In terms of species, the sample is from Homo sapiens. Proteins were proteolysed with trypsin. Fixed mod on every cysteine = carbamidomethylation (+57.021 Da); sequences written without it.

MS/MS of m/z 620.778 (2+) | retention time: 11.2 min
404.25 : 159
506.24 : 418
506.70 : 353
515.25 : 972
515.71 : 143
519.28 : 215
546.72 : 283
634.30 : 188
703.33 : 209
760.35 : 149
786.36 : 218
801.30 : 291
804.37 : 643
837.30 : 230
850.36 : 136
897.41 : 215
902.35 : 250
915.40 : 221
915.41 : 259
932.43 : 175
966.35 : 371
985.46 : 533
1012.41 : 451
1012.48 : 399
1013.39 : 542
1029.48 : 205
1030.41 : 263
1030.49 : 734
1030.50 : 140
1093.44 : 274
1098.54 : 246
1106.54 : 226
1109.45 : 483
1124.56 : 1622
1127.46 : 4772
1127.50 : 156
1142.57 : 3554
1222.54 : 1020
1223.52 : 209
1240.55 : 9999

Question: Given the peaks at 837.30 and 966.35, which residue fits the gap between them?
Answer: The spacing comes out at 129.05. That corresponds to glutamate (E), residue mass 129.04.

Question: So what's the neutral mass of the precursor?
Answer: M = (m/z − 1.00728) × 2 = 1239.541 Da.

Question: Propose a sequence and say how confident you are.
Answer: LPQTS(+79.97)DDEKK
Match confidence: very high, 98%
Other candidates: -

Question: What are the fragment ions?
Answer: 404.25: y3 | 506.70: y8-H2O++ | 515.25: y9-H3PO4++ | 515.71: y8++ | 519.28: y4 | 634.30: y5 | 703.33: y6-H3PO4 | 801.30: y6 | 804.37: y7-H3PO4 | 837.30: b7 | 902.35: y7 | 932.43: y8-H3PO4 | 966.35: b8 | 1013.39: y8-NH3 | 1029.48: y9-H3PO4 | 1030.41: y8 | 1109.45: y9-H2O | 1127.46: y9 | 1240.55: precursor

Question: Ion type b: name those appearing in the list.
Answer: b7 and b8.